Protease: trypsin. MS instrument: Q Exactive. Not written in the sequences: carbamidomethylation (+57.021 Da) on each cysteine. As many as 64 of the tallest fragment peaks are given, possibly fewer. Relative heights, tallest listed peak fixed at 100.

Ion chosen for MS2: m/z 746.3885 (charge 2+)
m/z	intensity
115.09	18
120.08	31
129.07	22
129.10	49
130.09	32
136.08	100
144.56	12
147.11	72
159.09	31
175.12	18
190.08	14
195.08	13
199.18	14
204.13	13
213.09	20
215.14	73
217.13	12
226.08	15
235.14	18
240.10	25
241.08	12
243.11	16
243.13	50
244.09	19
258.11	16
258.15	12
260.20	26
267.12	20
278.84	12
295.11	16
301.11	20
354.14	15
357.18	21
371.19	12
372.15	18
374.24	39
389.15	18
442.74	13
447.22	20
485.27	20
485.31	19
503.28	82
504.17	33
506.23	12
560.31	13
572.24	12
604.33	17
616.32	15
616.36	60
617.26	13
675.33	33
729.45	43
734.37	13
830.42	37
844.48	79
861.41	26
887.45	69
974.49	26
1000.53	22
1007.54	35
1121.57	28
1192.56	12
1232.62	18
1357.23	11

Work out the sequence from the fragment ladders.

The precursor has m/z 746.3885 and charge 2+, which gives a neutral mass of 1490.762 Da.

With water plus a proton (19.018) as the starting point, the y ladder from the C-terminus reads:
y1 147.11: +128.09 = K
y2 260.20: +113.09 = L/I
y3 374.24: +114.04 = N
y4 503.28: +129.04 = E
y5 616.36: +113.08 = L/I
y6 729.45: +113.09 = L/I
y7 844.48: +115.03 = D
y8 1007.54: +163.06 = Y
y9 1121.57: +114.03 = N
From the final y ion to the full peptide (MH+): 370.20 = a stretch that the mass alone does not identify

b ladder, read from the N-terminal end, beginning with a proton (1.007):
b2 243.13: +242.12 = a gap consistent with E + L/I, or K + N
b3 371.19: +128.06 = Q

From these steps alone: [gap 242.12]QNYDLLENLK. Read L as L or I.

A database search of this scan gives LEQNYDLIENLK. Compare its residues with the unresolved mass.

The gap of 242.12 is LE, calculated 242.127.
Calculated mass 1490.762 Da; observed 1490.762 Da.

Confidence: secure, 99%
Assignments:
- y1-H2O, 129.10
- y1-NH3, 130.09
- imm Y, 136.08
- y1, 147.11
- a2, 215.14
- internal-EN-H2O, 226.08
- internal-EQ-H2O, 240.10
- internal-QN, 243.11
- b2, 243.13
- internal-EN, 244.09
- internal-EQ, 258.11
- y2, 260.20
- internal-EQN-H2O, 354.14
- internal-IEN, 357.18
- b3, 371.19
- internal-EQN, 372.15
- y3, 374.24
- y4-H2O, 485.27
- y4, 503.28
- internal-NYDL, 506.23
- y10-H2O++, 616.32
- y5, 616.36
- y6, 729.45
- y7, 844.48
- y8, 1007.54
- y9, 1121.57
- y10-NH3, 1232.62